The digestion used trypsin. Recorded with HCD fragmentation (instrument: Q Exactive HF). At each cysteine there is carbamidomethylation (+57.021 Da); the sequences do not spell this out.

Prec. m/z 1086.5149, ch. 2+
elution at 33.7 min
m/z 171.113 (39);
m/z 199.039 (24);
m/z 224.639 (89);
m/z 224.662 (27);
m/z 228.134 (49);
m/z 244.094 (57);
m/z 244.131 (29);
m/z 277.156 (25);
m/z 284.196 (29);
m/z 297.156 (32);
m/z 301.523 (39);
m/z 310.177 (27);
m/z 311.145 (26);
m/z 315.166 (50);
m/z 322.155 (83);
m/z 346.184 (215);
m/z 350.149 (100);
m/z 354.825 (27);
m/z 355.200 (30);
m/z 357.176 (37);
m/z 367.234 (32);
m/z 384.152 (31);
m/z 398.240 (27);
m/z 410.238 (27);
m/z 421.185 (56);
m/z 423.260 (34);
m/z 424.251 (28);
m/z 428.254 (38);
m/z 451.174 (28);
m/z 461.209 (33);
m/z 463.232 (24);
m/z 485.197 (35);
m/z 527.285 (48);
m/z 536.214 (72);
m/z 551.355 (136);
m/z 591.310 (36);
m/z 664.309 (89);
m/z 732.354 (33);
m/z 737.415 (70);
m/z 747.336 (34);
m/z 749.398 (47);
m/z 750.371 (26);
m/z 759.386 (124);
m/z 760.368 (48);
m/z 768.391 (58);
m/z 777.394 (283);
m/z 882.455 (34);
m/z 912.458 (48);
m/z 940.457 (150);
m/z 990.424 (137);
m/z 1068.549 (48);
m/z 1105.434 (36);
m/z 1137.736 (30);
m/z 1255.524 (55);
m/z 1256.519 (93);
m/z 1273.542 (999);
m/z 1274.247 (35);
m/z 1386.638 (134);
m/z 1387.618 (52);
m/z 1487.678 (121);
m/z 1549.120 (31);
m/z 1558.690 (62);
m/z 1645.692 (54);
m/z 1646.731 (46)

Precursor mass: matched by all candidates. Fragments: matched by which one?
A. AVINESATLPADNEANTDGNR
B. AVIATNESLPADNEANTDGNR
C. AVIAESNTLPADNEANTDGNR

Answer: A

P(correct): 0.99
Fragment annotation:
1273.542 y12
346.184 y3
990.424 y9
1386.638 y13
1487.678 y14
1256.519 y12-17
1558.690 y15
768.391 b8-18
244.094 int NE
1255.524 y12-18
228.134 int IN
527.285 b5
171.113 b2
357.176 int INE
1105.434 y10
882.455 b9-17
747.336 y7
461.209 y4
284.196 b3
398.240 b4